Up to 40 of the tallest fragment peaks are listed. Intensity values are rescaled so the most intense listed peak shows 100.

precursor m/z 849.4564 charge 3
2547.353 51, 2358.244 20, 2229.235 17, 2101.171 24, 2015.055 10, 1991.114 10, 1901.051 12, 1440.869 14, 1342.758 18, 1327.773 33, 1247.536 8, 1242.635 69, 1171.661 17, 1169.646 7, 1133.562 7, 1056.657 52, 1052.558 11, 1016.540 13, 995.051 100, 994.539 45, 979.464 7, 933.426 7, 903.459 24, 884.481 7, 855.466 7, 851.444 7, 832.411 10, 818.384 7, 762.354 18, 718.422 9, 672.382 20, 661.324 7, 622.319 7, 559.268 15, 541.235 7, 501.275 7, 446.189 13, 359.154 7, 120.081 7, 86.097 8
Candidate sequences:
* STEQLSSLEMIGVDPLKYIVAPR (good, 90%)
Modified residues: none | Mass error: +0.5 ppm | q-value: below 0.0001 | Neutral mass: 2545.347 Da
Peak annotations:
| m/z | ion |
|---|---|
| 86.097 | immonium L/I |
| 359.154 | int. TEQ |
| 446.189 | b4+ |
| 559.268 | b5+ |
| 718.422 | y6+ |
| 994.539 | y18++ |
| 1056.657 | y9+ |
| 1171.661 | y10+ |
| 1327.773 | y12+ |
| 1440.869 | y13+ |
| 1901.051 | y17+ |
| 2101.171 | y19+ |
| 2229.235 | y20+ |
| 2358.244 | y21+ |

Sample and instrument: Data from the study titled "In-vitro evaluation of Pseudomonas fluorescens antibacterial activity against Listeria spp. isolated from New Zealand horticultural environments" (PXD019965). The sample under study is from Pseudomonas fluorescens. The sample: material: cells; medium: BHI broth; time: 24 h growth; extract: whole-cell lysate, tryptic digest. Proteolysis: trypsin. MS used: TripleTOF 6600.